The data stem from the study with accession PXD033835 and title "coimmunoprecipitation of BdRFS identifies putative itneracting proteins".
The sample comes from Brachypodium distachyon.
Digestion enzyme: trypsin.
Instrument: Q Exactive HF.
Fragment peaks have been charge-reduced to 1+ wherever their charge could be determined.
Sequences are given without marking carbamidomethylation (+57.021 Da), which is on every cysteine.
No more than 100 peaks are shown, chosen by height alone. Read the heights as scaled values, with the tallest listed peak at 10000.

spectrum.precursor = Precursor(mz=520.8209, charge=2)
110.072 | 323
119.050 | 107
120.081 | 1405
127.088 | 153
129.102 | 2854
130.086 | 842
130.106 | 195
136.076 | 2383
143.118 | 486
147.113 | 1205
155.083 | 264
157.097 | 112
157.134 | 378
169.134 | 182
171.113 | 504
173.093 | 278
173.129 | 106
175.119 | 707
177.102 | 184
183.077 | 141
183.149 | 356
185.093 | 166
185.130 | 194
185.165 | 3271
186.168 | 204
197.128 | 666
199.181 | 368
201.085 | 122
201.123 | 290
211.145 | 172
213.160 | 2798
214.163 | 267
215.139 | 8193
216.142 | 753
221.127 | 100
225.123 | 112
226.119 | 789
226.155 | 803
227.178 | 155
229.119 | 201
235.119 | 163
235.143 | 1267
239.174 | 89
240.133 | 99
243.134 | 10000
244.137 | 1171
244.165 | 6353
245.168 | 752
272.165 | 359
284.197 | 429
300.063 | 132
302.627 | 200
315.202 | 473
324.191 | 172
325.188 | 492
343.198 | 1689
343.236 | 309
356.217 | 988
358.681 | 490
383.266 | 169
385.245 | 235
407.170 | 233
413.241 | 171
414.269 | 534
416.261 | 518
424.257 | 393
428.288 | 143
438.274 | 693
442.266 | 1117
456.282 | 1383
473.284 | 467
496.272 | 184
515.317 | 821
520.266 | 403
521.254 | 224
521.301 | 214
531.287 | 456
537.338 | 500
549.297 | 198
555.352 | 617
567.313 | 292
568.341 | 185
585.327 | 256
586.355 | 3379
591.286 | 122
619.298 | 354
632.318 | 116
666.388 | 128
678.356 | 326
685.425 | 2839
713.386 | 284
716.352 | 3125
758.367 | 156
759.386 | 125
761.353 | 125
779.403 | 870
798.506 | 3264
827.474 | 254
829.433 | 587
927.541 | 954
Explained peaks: 147.113: y1 +K | 244.165: y2 +P | 343.236: y3 +V | 414.269: y4 +A | 515.317: y5 +T | 586.355: y6 +A | 685.425: y7 +V | 798.506: y8 +I | 927.541: y9 +E | 243.134: b2 +IE | 356.217: b3 +I | 129.102: y1-H2O | 130.086: y1-NH3 | 226.155: y2-H2O | 568.341: y6-H2O | 225.123: b2-H2O | 215.139: a2 | 143.118: int(VA-CO) | 155.083: int(AT-H2O) | 169.134: int(VP-CO) | 171.113: int(VA) | 173.093: int(AT) | 185.165: int(IV-CO) | 197.128: int(VP) | 213.160: int(IV) | 284.197: int(IVA) | 343.198: int(VATA) | 385.245: int(IVAT) | 413.241: int(EIVA) | 130.106: y1-H2O 13C | 186.168: int(IV-CO) 13C | 214.163: int(IV) 13C | 216.142: a2 13C | 244.137: b2 13C | 245.168: y2 13C
Best match: IEIVATAVPK
Match confidence: firm, 99%
Modified residues: none
Elemental formula: C48H85N11O14
Calculated monoisotopic mass: 1039.6277 Da
Mass error: -0.5 ppm
Matched intensity: 68%